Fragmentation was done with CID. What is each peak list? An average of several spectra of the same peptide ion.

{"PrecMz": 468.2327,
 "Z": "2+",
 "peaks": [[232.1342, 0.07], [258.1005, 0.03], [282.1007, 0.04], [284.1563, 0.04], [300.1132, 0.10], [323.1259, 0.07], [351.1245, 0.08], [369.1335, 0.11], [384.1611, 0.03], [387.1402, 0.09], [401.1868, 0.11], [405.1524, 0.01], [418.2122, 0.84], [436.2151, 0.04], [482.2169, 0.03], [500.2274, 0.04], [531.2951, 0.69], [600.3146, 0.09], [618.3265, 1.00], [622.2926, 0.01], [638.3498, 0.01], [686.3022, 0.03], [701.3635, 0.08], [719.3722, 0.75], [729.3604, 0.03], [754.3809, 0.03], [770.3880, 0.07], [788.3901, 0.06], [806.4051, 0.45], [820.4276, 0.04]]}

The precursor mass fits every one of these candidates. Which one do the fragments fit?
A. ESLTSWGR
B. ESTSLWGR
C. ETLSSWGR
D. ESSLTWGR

ESTSLWGR, labeled B. For the b and y ions, the match counts are 4 for A, 7 for B, 3 for C and 4 for D.

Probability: 0.99
Assigned peaks: 232.1342 -> y2, 300.1132 -> b3-H2O, 387.1402 -> b4-H2O, 401.1868 -> y3-NH3, 405.1524 -> b4, 418.2122 -> y3, 500.2274 -> b5-H2O, 531.2951 -> y4, 600.3146 -> y5-H2O, 618.3265 -> y5, 686.3022 -> b6-H2O, 701.3635 -> y6-H2O, 719.3722 -> y6, 788.3901 -> y7-H2O, 806.4051 -> y7